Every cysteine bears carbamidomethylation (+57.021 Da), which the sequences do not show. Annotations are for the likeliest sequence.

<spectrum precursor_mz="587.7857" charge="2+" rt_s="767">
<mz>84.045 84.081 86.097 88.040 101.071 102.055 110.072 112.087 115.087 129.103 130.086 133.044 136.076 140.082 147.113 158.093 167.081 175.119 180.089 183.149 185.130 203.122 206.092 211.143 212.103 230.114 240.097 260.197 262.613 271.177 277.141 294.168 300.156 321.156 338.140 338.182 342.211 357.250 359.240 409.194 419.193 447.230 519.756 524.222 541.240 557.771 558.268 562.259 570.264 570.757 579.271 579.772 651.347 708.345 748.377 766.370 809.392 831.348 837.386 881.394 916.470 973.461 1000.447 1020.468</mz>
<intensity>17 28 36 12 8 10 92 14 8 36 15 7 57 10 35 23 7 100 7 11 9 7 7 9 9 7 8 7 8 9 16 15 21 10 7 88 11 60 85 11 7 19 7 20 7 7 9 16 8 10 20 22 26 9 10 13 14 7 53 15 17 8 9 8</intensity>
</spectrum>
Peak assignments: y1 (175.119); y2 (338.182); y5 (651.347); y6 (766.370); y7 (881.394); b2 (294.168); b3 (409.194); b4 (524.222); b4++ (262.613); b6 (708.345); b7 (837.386); b7++ (419.193); b8 (1000.447); y1-NH3 (158.093); y2-NH3 (321.156); y8-NH3 (1020.468); b2-NH3 (277.141); a7 (809.392); precursor-NH3++ (579.271); int(LA) (185.130); int(DLA) (300.156); immonium E-H2O (84.045); immonium L/I (86.097); immonium D (88.040); immonium E (102.055); immonium H (110.072); immonium R-NH3 (112.087); immonium Y (136.076); precursor-NH3++ 13C (579.772)
Sequences that fit: {"HRDDLAEYR": "99%"}
Calculated monoisotopic mass: 1173.5527 Da; Error: +3.5 ppm; Cleavages seen: 6 of 8; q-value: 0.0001; Precursor neutral mass: 1173.557 Da; Stretches of unproven order: H1-R2, L5-A6

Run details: The runs appear to be proteomic (1 µg total) injections of what may be sand samples, possibly extracted with acetic acid. They fall into two groups (e1 and e2) with three runs each. Protease for the digest: trypsin. These are HCD spectra.